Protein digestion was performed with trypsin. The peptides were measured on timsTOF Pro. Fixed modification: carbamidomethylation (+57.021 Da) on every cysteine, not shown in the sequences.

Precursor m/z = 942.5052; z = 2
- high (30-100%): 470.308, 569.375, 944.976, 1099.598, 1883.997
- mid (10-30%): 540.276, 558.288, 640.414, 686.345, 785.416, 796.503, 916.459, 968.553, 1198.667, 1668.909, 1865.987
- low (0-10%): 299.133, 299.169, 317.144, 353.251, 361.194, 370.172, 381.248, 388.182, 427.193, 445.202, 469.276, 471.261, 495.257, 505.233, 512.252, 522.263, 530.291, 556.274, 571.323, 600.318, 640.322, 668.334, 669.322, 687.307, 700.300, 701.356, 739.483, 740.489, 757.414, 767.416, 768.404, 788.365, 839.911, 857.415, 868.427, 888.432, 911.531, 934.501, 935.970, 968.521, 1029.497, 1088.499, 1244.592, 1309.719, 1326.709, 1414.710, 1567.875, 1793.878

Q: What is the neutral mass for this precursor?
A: 1882.996 Da, from (m/z − 1.00728) × 2.

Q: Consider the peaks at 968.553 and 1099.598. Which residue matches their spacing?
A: Spacing 131.045 -> methionine (M), residue mass 131.040.

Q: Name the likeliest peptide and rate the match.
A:
- SQTAGLQVMGDGVAVPVVR	0.99

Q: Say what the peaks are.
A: 470.308 (y4) | 1883.997 (parent) | 569.375 (y5) | 1099.598 (y11) | 968.553 (y10) | 785.416 (b8) | 640.414 (y6) | 558.288 (b6) | 1668.909 (y17) | 540.276 (b6-H2O) | 1198.667 (y12) | 686.345 (b7) | 796.503 (y8) | 916.459 (b9) | 445.202 (b5) | 317.144 (b3) | 299.133 (b3-H2O) | 530.291 (a6) | 911.531 (y9) | 1326.709 (y13) | 370.172 (b4-H2O) | 669.322 (b7-NH3) | 1244.592 (b13) | 1567.875 (y16) | 668.334 (b7-H2O) | 427.193 (b5-H2O) | 388.182 (b4) | 1088.499 (b11) | 299.169 (int(GLQ)) | 1414.710 (b15) | 739.483 (y7)

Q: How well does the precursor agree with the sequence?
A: The calculated value is m/z 942.5040, and the resulting error is +1.3 ppm.

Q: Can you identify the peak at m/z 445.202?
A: Identity of m/z 445.202: b5 - the first 5 residues (SQTAG), charge 1+.

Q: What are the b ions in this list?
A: b3, b4, b5, b6, b7, b8, b9, b11, b13 and b15.

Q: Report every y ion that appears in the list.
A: y4, y5, y6, y7, y8, y9, y10, y11, y12, y13, y16 and y17.